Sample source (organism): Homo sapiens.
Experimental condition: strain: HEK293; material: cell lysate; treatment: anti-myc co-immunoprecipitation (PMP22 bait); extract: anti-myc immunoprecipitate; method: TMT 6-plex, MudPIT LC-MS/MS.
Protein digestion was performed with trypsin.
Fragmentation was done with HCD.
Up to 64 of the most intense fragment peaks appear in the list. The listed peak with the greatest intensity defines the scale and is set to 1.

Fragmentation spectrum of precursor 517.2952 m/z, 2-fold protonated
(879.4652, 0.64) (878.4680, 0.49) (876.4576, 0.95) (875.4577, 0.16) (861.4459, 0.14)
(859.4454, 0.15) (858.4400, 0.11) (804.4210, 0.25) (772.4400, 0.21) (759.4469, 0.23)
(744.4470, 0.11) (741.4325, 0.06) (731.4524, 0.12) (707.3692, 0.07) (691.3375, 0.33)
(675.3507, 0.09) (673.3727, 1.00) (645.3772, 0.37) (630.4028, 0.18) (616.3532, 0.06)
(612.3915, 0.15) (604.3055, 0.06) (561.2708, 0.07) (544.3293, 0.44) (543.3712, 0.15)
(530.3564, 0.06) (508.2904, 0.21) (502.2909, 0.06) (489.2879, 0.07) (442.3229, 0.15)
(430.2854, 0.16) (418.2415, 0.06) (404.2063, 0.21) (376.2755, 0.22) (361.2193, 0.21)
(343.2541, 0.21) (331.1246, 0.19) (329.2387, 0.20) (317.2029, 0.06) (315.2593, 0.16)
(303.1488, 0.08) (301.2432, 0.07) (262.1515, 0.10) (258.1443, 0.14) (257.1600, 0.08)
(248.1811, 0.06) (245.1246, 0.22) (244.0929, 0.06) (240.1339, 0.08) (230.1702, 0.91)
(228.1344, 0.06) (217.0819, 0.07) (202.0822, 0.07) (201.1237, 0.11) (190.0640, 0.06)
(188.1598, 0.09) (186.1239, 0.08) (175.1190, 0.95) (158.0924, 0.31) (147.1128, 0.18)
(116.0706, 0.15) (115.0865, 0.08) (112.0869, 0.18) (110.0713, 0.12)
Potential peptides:
* (tmt)-LSNEVSR	confident
Calculated monoisotopic mass: 1032.5767 Da
Precursor mass error: -0.8 ppm
Explained intensity: 48%
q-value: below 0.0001
Protein match: Thyroid receptor-interacting protein 11 (TRIP11, Q15643)
Position in protein: 177-183
Neutral mass: 1032.576 Da
Residues whose order the peaks leave open: none
Annotation:
imm(R-NH3)	112.0869
y_1-NH3	158.0924
y_1	175.1190
intact tag	230.1702
y_2-NH3	245.1246
y_2	262.1515
a_1	315.2593
int(SNE)	331.1246
b_1	343.2541
y_3	361.2193
b_2	430.2854
prec-H2O++	508.2904
b_3	544.3293
y_5	604.3055
a_4	645.3772
b_4	673.3727
y_6	691.3375
a_5	744.4470
b_5	772.4400